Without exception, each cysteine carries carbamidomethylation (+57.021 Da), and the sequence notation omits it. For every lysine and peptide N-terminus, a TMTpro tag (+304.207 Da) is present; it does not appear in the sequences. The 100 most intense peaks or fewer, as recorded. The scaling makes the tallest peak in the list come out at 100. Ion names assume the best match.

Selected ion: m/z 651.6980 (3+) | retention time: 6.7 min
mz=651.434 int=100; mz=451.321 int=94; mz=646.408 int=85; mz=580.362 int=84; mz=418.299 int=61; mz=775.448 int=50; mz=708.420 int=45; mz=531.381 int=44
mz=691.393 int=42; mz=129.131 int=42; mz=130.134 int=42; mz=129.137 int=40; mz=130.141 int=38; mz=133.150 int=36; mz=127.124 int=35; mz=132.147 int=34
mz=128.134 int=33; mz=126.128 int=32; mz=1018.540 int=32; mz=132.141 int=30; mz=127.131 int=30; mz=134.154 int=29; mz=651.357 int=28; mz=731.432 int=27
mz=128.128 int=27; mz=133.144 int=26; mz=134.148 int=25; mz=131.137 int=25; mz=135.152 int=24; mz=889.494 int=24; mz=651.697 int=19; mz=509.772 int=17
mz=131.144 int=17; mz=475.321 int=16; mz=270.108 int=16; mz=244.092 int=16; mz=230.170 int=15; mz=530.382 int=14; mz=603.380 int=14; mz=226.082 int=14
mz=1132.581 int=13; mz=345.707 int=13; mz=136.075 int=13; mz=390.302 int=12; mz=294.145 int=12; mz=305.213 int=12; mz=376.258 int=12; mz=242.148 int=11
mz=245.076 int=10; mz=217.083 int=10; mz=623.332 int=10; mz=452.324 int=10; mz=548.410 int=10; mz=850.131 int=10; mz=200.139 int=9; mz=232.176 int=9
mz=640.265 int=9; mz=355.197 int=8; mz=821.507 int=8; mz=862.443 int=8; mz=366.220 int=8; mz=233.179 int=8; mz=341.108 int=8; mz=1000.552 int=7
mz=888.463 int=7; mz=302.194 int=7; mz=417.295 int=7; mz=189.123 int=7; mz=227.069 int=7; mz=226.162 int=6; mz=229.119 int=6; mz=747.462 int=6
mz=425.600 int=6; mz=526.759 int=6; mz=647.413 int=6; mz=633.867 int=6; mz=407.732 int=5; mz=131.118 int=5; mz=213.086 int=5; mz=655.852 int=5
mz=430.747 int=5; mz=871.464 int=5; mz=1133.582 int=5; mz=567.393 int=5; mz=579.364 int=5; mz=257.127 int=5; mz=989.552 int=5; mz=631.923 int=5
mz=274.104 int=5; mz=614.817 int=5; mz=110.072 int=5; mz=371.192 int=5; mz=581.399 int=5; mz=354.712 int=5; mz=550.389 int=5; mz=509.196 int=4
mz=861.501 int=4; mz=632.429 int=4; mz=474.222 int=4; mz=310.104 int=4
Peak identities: 451.321 = y1, 226.162 = y1²⁺, 580.362 = y2, 708.420 = y3, 354.712 = y3²⁺, 821.507 = y4, 418.299 = b1, 531.381 = b2, 646.408 = b3, 775.448 = b4, 889.494 = b5, 1018.540 = b6, 1132.581 = b7, 691.393 = y3-NH3, 345.707 = y3-H2O²⁺, 390.302 = a1, 861.501 = a5, 651.697 = prec³⁺, 217.083 = internal-DE-CO, 226.082 = internal-EN-H2O, 229.119 = internal-LD, 242.148 = internal-LQ, 244.092 = internal-EN, 245.076 = internal-DE, 371.192 = internal-LQE, 305.213 = intact tag, 126.128 = tag reporter, 127.124 = tag reporter, 127.131 = tag reporter, 128.128 = tag reporter, 128.134 = tag reporter, 129.131 = tag reporter, 129.137 = tag reporter, 130.134 = tag reporter, 130.141 = tag reporter, 131.137 = tag reporter, 131.144 = tag reporter, 132.141 = tag reporter, 132.147 = tag reporter, 133.144 = tag reporter, 133.150 = tag reporter, 134.148 = tag reporter, 134.154 = tag reporter, 135.152 = tag reporter, 452.324 = y1 iso1, 647.413 = b3 iso1, 1133.582 = b7 iso1
Best match: LLDENENLQEK
Posterior probability: 0.99
Elemental formula: C72[13C]14H143N17[15N]4O29
Calculated mass: 1952.0712 Da
Bonds covered: 10 of 10
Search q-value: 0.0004
Organism: Homo sapiens
Order taken from the database: none

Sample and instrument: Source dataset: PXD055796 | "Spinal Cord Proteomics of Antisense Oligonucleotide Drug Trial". The biological material was derived from Homo sapiens. Recorded for this sample: run type: fraction series; material: spinal cord tissue; extract: high-pH reversed-phase peptide fraction; fraction: 57. enzyme=trypsin. Acquisition: HCD on Orbitrap Astral.